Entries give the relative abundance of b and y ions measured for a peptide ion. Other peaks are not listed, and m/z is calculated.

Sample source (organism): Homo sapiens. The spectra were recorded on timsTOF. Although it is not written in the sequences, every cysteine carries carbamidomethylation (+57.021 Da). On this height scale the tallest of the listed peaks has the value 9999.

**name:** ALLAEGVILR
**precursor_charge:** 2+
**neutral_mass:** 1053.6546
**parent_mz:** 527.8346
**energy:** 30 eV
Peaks
(369.250;1161) = b4;
(401.287;2323) = y3;
(500.355;5214) = y4;
(555.314;765) = b6;
(557.377;2209) = y5;
(654.382;2323) = b7;
(686.420;8412) = y6;
(757.457;9999) = y7;
(870.541;2690) = y8;
(983.625;1982) = y9

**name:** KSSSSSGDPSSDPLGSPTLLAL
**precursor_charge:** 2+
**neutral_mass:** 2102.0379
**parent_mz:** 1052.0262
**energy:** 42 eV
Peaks
(316.223;4670) = y3;
(429.307;4072) = y4;
(564.262;4851) = b6;
(621.284;6166) = b7;
(627.408;7665) = y6;
(714.440;4370) = y7;
(736.311;9999) = b8;
(771.461;3772) = y8;
(884.545;2275) = y9;
(920.396;2455) = b10;
(981.598;4370) = y10;
(1007.428;4790) = b11;
(1096.625;1976) = y11;
(1122.455;7187) = b12;
(1219.507;5746) = b13;
(1332.591;6528) = b14;
(1367.742;4670) = y14;
(1389.613;2455) = b15;
(1476.645;4909) = b16;
(1539.790;2036) = y16;
(1674.745;2156) = b18

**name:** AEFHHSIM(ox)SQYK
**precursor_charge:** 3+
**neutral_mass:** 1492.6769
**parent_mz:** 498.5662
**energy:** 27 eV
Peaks
(310.176;4499) = y2;
(485.214;4072) = b4;
(505.242;9213) = y8(2+);
(573.772;9999) = y9(2+);
(622.273;5288) = b5;
(647.306;7929) = y10(2+);
(672.302;6215) = y5;
(711.827;3286) = y11(2+);
(785.386;6284) = y6;
(872.418;5927) = y7

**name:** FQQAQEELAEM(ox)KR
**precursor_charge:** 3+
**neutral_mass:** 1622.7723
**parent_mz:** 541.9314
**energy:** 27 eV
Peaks
(475.230;5170) = b4;
(511.253;7929) = y8(2+);
(579.292;6664) = y4;
(603.289;4711) = b5;
(610.801;6493) = y10(2+);
(650.329;9999) = y5;
(674.830;9081) = y11(2+);
(732.331;5458) = b6;
(763.413;4541) = y6;
(861.374;4367) = b7;
(892.456;6093) = y7;
(1021.498;3679) = y8;
(1149.557;2759) = y9

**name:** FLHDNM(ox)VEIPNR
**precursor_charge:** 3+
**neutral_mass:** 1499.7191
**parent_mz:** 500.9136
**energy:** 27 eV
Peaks
(314.148;9999) = b5(2+);
(386.215;8627) = y3;
(387.666;5532) = b6(2+);
(437.200;7665) = b7(2+);
(499.299;3654) = y4;
(627.289;4213) = b5;
(628.341;8778) = y5;
(727.410;3249) = y6;
(774.324;8022) = b6;
(873.392;3857) = b7;
(1002.435;1472) = b8

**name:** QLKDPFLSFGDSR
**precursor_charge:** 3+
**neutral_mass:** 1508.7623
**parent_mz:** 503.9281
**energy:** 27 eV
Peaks
(262.151;5668) = y2;
(370.245;567) = b3;
(434.199;8144) = y4;
(513.256;3969) = y9(2+);
(581.268;4897) = y5;
(582.325;2937) = b5;
(668.300;4174) = y6;
(729.393;3659) = b6;
(781.384;9999) = y7;
(842.477;4226) = b7

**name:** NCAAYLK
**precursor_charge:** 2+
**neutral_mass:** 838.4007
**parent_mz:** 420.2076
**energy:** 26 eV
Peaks
(260.197;5698) = y2;
(275.081;2883) = b2;
(346.118;2140) = b3;
(417.155;1976) = b4;
(423.260;6279) = y3;
(494.297;9999) = y4;
(565.334;7533) = y5;
(725.365;6533) = y6

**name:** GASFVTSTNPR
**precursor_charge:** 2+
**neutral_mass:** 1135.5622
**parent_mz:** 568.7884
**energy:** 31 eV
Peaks
(216.098;5585) = b3;
(363.166;3654) = b4;
(462.235;2427) = b5;
(487.262;2221) = y4;
(574.294;3127) = y5;
(650.314;2047) = b7;
(675.342;3156) = y6;
(774.410;9999) = y7;
(921.479;1988) = y8;
(1008.511;409) = y9

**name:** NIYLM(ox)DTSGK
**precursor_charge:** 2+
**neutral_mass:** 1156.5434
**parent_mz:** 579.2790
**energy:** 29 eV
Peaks
(228.134;2778) = b2;
(391.198;2593) = b3;
(392.214;3776) = y4;
(507.241;2407) = y5;
(654.276;3554) = y6;
(767.360;3962) = y7;
(930.424;9999) = y8

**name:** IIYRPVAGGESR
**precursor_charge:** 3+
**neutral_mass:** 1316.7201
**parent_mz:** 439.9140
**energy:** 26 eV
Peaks
(391.194;2386) = y3;
(464.274;4855) = b9(2+);
(464.752;6869) = y9(2+);
(505.237;4238) = y5;
(546.283;5595) = y10(2+);
(546.340;947) = b4;
(576.274;2922) = y6;
(602.825;9999) = y11(2+);
(675.342;1276) = y7;
(772.395;3374) = y8

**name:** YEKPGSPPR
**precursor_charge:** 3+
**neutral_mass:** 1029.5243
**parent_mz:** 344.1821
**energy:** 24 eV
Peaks
(272.172;2023) = y2;
(369.224;2456) = y3;
(456.257;2573) = y4;
(513.278;4565) = y5;
(575.282;1821) = b5;
(610.331;9999) = y6

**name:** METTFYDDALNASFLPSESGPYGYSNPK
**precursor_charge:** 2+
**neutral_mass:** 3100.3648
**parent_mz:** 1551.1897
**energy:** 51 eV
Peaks
(244.166;7001) = y2;
(358.208;2076) = y3;
(445.241;9999) = y4;
(608.304;6923) = y5;
(665.325;2614) = y6;
(888.344;7001) = b7;
(925.441;8461) = y8;
(982.463;7460) = y9;
(1003.371;7153) = b8;
(1074.408;3845) = b9;
(1187.493;7153) = b10;
(1301.535;3615) = b11;
(1372.573;3999) = b12;
(1382.622;5156) = y13;
(1495.706;4538) = y14;
(1606.673;769) = b14